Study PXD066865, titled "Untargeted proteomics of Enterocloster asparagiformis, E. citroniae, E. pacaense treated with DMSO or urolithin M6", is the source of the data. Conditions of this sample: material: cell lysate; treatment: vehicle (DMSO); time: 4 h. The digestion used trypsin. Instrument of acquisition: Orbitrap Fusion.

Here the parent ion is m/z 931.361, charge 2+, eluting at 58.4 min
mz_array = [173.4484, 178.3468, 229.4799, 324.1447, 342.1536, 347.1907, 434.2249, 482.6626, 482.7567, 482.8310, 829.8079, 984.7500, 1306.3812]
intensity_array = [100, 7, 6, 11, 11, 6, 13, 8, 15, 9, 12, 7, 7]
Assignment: GFHDEDGNDYYDSAEK
How sure: uncertain
Could also be: none
Peaks accounted for: 434.2249 (y4), 342.1536 (b3), 324.1447 (b3-H2O), 347.1907 (y3)